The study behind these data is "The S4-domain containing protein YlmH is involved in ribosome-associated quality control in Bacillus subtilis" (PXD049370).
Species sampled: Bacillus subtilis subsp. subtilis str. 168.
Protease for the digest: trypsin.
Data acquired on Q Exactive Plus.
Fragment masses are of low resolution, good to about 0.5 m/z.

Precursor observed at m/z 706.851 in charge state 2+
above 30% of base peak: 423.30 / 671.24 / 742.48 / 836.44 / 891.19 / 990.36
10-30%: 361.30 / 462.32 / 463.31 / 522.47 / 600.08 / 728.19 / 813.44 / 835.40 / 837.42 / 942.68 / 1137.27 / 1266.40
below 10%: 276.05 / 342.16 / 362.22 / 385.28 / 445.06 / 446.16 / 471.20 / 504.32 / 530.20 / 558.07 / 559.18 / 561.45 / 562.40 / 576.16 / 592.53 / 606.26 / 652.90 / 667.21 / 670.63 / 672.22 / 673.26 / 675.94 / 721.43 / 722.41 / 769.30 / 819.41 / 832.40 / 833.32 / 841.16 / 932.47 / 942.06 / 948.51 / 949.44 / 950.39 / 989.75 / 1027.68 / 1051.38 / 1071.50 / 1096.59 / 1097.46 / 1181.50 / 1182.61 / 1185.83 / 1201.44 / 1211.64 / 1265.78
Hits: {"(fo)-TVLEEAGYVFEK": "90%"}
Mods: formylation on the N-terminus
Monoisotopic mass: 1411.6871 Da
Bonds covered: 9 of 11
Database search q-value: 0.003
Protein match: Replication initiation factor RepA (repA, Q84BM6)
Order not fixed by the main ion series: T1-L3
Marked peaks:
276.05 y2
342.16 b3
423.30 y3
471.20 b4
504.32 y4-H2O
522.47 y4
600.08 b5
667.21 y5-H2O
671.24 b6
672.22 b6 M+1
728.19 b7
742.48 y6
813.44 y7
891.19 b8
942.68 y8
990.36 b9
1071.50 y9
1137.27 b10
1266.40 b11